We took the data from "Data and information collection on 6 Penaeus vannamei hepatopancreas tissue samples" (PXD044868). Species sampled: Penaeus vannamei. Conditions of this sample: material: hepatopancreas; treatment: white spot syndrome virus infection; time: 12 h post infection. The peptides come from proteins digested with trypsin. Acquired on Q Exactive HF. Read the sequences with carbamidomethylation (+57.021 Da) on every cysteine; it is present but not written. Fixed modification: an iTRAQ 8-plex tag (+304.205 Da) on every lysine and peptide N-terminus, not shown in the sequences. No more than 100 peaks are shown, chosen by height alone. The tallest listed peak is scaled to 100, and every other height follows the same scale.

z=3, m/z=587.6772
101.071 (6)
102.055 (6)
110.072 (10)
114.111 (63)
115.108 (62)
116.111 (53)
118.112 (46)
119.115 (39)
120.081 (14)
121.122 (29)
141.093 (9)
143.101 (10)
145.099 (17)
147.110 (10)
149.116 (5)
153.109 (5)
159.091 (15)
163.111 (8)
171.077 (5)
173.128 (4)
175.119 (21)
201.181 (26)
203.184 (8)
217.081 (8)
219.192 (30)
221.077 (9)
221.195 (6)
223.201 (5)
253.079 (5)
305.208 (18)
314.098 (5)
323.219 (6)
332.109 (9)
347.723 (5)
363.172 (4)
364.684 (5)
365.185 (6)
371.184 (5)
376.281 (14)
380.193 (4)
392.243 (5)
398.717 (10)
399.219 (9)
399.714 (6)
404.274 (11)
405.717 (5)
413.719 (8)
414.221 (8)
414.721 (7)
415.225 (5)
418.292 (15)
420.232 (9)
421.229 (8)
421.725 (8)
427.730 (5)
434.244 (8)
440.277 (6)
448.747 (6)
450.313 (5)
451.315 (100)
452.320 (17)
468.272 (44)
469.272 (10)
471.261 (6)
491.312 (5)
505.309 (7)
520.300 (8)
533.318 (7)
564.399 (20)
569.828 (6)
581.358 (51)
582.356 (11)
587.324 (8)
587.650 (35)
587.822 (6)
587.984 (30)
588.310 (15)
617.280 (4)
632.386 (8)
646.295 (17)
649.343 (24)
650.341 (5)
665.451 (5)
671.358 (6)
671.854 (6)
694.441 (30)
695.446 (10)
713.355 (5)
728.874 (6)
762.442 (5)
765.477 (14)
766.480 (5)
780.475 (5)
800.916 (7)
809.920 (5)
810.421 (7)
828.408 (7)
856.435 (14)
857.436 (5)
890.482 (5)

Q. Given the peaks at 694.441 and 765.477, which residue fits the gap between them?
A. The residue mass of alanine (A) is 71.037, which matches the gap of 71.036.

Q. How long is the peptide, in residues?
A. Residue count: 10.

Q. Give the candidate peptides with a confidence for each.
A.
- YILATDDTIK, probability 99%

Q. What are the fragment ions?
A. y1 451.315, y2 564.399, y3 665.451, y4 780.475, b1 468.272, b2 581.358, b3 694.441, b4 765.477, a1 440.277, int TDD-H2O 314.098, int TDD 332.109, tag reporter 114.111, tag reporter 115.108, tag reporter 116.111, tag reporter 118.112, tag reporter 119.115, tag reporter 121.122, y1 isotope 452.320, b1 isotope 469.272, b2 isotope 582.356, b3 isotope 695.446, b4 isotope 766.480

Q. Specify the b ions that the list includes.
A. b1, b2, b3 and b4.

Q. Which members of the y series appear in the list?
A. y1, y2, y3 and y4.